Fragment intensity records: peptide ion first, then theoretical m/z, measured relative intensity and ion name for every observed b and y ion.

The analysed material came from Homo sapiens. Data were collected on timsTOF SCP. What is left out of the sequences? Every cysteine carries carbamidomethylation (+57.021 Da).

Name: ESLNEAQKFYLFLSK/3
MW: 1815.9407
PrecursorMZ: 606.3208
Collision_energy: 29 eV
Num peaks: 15
217.082 75 b2+
234.145 96 y2+
347.229 99 y3+
385.726 42 y6++
494.297 59 y4+
523.308 52 y8++
607.381 73 y5+
622.856 100 y10++
687.377 79 y11++
744.398 82 y12++
770.445 38 y6+
792.409 58 b13++
800.940 56 y13++
844.456 26 y14++
917.513 64 y7+

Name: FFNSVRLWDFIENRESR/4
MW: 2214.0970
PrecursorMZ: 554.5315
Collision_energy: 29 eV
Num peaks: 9
331.172 67 y5++
452.236 66 y7++
525.770 55 y8++
525.780 100 b8++
583.283 31 y9++
583.293 49 b9++
661.338 13 y5+
1034.522 25 y16++
1050.533 25 y8+

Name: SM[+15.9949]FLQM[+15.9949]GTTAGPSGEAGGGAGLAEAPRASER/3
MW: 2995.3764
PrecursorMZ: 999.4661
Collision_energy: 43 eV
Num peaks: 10
235.075 68 b2+
382.143 60 b3+
393.714 100 y7++
458.236 26 y8++
495.227 87 b4+
623.286 78 b5+
871.924 45 y19++
920.451 93 y20++
948.962 27 y21++
986.501 78 y9+

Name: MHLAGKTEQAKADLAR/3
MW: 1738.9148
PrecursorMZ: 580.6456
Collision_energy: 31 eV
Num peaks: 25
269.107 100 b2+
337.203 45 y6++
359.240 45 y3+
370.200 25 b7++
372.722 33 y7++
382.191 87 b3+
436.751 47 y8++
453.228 48 b4+
474.267 22 y4+
510.249 25 b5+
534.269 49 b10++
545.304 71 y5+
551.796 68 y10++
615.844 40 y11++
644.354 76 y12++
673.399 27 y6+
679.873 82 y13++
736.415 48 y14++
739.392 39 b7+
744.436 37 y7+
804.944 36 y15++
868.435 13 b8+
872.495 87 y8+
1001.537 25 y9+
1102.585 10 y10+

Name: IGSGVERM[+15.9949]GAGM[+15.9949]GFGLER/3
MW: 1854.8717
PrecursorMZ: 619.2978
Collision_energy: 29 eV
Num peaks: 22
258.145 61 b3+
315.166 63 b4+
413.200 59 y7++
414.235 55 b5+
474.267 100 y4+
477.229 80 y9++
543.277 27 b6+
589.768 62 b12++
621.336 32 y5+
657.308 23 y12++
678.357 99 y6+
699.378 23 b7+
721.829 45 y13++
771.364 51 y14++
799.874 51 y15++
825.392 19 y7+
841.387 48 b17++
843.390 86 y16++
871.901 50 y17++
882.414 37 y8+
1010.472 34 y10+
1178.529 15 b12+

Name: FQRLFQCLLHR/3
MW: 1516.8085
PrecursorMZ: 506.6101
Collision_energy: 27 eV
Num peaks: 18
213.135 73 y3++
269.677 63 y4++
276.134 25 b2+
312.178 45 y2+
349.692 59 y5++
410.727 50 b6++
425.262 100 y3+
432.235 14 b3+
490.742 39 b7++
538.346 82 y4+
545.319 34 b4+
621.848 65 y9++
685.877 83 y10++
692.388 37 b5+
698.377 35 y5+
820.446 40 b6+
826.435 20 y6+
1093.561 24 b8+

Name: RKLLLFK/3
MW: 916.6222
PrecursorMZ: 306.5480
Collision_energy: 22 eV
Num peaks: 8
285.203 100 b2+
294.181 63 y2+
381.268 91 y6++
398.287 46 b3+
407.265 35 y3+
511.371 47 b4+
520.349 54 y4+
624.456 20 b5+

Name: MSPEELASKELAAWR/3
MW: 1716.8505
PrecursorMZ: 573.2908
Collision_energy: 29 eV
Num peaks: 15
252.140 29 y4++
316.133 90 b3+
361.198 37 y2+
432.235 58 y3+
480.767 55 y8++
503.272 27 y4+
516.285 43 y9++
616.357 69 y5+
637.349 100 y11++
701.870 41 y12++
745.399 28 y6+
750.396 87 y13++
793.912 51 y14++
960.526 24 y8+
1031.563 7 y9+